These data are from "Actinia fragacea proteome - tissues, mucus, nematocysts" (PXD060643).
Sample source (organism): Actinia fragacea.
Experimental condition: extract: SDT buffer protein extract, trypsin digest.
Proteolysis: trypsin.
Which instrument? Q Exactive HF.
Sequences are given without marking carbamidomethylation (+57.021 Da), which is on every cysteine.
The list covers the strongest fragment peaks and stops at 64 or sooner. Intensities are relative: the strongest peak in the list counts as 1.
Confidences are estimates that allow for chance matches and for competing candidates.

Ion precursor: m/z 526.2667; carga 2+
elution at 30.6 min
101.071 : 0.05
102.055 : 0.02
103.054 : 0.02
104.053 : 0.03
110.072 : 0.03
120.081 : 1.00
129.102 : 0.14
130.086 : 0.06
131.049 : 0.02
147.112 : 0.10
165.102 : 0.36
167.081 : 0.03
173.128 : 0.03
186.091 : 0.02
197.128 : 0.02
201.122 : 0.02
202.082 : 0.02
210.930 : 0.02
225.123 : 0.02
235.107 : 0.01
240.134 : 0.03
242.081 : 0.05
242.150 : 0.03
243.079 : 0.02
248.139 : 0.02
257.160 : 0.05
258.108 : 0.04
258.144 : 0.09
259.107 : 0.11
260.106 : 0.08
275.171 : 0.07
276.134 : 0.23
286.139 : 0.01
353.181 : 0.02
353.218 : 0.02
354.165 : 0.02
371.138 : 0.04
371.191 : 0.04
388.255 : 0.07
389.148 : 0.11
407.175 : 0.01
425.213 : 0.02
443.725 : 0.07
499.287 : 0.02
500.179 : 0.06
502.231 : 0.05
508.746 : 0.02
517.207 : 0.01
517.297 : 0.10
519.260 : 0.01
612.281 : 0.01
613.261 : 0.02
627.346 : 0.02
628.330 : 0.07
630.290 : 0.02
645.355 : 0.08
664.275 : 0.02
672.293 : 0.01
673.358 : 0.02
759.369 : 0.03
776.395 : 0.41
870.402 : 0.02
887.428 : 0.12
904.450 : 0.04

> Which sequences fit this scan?
* FQMQELQK: firm

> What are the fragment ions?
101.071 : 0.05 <imm(Q)>
102.055 : 0.02 <imm(E)>
103.054 : 0.02 <n/a>
104.053 : 0.03 <imm(M)>
110.072 : 0.03 <n/a>
120.081 : 1.00 <imm(F)>
129.102 : 0.14 <y1-H2O+>
130.086 : 0.06 <y1-NH3+>
131.049 : 0.02 <n/a>
147.112 : 0.10 <y1+>
165.102 : 0.36 <n/a>
167.081 : 0.03 <n/a>
173.128 : 0.03 <n/a>
186.091 : 0.02 <n/a>
197.128 : 0.02 <n/a>
201.122 : 0.02 <n/a>
202.082 : 0.02 <n/a>
210.930 : 0.02 <n/a>
225.123 : 0.02 <n/a>
235.107 : 0.01 <n/a>
240.134 : 0.03 <n/a>
242.081 : 0.05 <n/a>
242.150 : 0.03 <int LQ>
243.079 : 0.02 <n/a>
248.139 : 0.02 <a2+>
257.160 : 0.05 <y2-H2O+>
258.108 : 0.04 <int QE>
258.144 : 0.09 <y2-NH3+>
259.107 : 0.11 <b2-NH3+>
260.106 : 0.08 <int QM>
275.171 : 0.07 <y2+>
276.134 : 0.23 <b2+>
286.139 : 0.01 <n/a>
353.181 : 0.02 <int QEL-H2O>
353.218 : 0.02 <n/a>
354.165 : 0.02 <n/a>
371.138 : 0.04 <int MQE-H2O>
371.191 : 0.04 <int QEL>
388.255 : 0.07 <y3+>
389.148 : 0.11 <int MQE>
407.175 : 0.01 <b3+>
425.213 : 0.02 <n/a>
443.725 : 0.07 <y7-H2O++>
499.287 : 0.02 <y4-H2O+>
500.179 : 0.06 <n/a>
502.231 : 0.05 <int MQEL>
508.746 : 0.02 <n/a>
517.207 : 0.01 <int QMQE>
517.297 : 0.10 <y4+>
519.260 : 0.01 <n/a>
612.281 : 0.01 <n/a>
613.261 : 0.02 <n/a>
627.346 : 0.02 <y5-H2O+>
628.330 : 0.07 <y5-NH3+>
630.290 : 0.02 <n/a>
645.355 : 0.08 <y5+>
664.275 : 0.02 <b5+>
672.293 : 0.01 <n/a>
673.358 : 0.02 <n/a>
759.369 : 0.03 <y6-NH3+>
776.395 : 0.41 <y6+>
870.402 : 0.02 <n/a>
887.428 : 0.12 <y7-NH3+>
904.450 : 0.04 <y7+>